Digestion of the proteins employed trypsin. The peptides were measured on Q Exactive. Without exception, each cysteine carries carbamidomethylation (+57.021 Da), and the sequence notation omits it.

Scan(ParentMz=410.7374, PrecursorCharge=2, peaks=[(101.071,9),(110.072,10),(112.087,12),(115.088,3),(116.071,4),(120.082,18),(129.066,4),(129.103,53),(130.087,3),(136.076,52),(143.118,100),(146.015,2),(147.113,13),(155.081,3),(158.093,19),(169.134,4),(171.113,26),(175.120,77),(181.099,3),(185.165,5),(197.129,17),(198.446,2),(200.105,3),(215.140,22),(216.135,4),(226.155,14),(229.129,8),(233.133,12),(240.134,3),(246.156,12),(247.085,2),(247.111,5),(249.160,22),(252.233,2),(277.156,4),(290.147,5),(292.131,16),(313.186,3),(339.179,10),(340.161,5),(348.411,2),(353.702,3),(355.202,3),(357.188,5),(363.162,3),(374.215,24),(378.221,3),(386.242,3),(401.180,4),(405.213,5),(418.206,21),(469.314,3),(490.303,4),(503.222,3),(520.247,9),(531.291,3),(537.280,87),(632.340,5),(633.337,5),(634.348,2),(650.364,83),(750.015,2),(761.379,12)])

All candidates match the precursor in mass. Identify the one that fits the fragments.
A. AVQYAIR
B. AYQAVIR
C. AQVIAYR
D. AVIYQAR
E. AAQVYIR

Answer: D
Matched b and y ion counts: 3 for A, 2 for B, 2 for C, 6 for D and 1 for E.

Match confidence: 99%
Fragment ions: 101.071: Imm-Q | 112.087: Imm-R-NH3 | 136.076: Imm-Y | 143.118: a2 | 158.093: y1-NH3 | 171.113: b2 | 175.120: y1 | 200.105: int. QA | 229.129: y2-NH3 | 246.156: y2 | 249.160: int. IY-CO | 277.156: int. IY | 292.131: int. YQ | 357.188: y3-NH3 | 374.215: y3 | 405.213: int. IYQ | 520.247: y4-NH3 | 537.280: y4 | 633.337: y5-NH3 | 650.364: y5